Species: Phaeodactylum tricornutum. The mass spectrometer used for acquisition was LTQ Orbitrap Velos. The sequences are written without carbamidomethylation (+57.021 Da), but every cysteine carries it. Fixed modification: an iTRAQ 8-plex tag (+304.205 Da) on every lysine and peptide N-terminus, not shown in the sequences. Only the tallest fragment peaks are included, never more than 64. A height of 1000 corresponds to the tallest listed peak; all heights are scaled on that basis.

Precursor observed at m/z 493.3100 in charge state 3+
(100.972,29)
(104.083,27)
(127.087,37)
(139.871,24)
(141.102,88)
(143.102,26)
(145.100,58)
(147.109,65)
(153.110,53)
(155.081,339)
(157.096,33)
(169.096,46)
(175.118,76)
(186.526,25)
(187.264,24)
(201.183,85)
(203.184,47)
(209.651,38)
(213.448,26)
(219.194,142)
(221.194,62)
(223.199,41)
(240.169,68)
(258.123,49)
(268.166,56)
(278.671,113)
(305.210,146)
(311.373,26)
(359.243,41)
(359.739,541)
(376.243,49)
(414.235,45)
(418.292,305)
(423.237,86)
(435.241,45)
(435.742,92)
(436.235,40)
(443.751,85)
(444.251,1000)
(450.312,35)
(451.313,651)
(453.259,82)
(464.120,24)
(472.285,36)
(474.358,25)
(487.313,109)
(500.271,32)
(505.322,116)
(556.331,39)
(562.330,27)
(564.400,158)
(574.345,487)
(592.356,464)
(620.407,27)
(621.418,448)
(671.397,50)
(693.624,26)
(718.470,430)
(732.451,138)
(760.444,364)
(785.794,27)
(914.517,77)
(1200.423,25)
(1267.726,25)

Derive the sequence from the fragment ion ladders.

A neutral mass of 1476.908 Da follows from the precursor at m/z 493.3100 with charge 3+.

From the C-terminus, the y series, with water plus one proton (19.018) as its origin:
y1 451.313: +432.295 = K(+304.21)
y2 564.400: +113.087 = L/I
y3 621.418: +57.018 = G
y4 718.470: +97.052 = P
Beyond the last y ion, up to the whole peptide (MH+): 759.45 = a gap (residues unknown)

The b-ion series, read from the N-terminus, with a start of 1.007 (one proton):
b1 418.292: +417.285 = L/I with the terminal +304.21
b2 505.322: +87.030 = S
b3 592.356: +87.034 = S
b5 760.444: +168.088 = a gap (could be A + P, in either order)
b7 914.517: +154.073 = a gap (could be G + P, in either order)
Subtracting water and the last b ion from MH+: 545.39 = a gap (could be K(+304.21) + L/I, in either order)

That gives LSS{168.088}PGLK; these steps do not settle the rest. L stands for leucine or isoleucine, which have the same mass.

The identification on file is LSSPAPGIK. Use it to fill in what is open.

168.088: PA, 168.090 by calculation
Calculated mass 1476.913 Da; observed 1476.908 Da.

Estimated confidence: 99%
Interpreted peaks: 451.313 -> y1, 564.400 -> y2, 621.418 -> y3, 718.470 -> y4, 359.739 -> y4++, 418.292 -> b1, 505.322 -> b2, 592.356 -> b3, 760.444 -> b5, 914.517 -> b7, 574.345 -> b3-H2O, 671.397 -> b4-H2O, 732.451 -> a5, 127.087 -> int PG-CO, 141.102 -> int PA-CO, 155.081 -> int PG, 169.096 -> int PA, 268.166 -> int PGI, 305.210 -> tag ion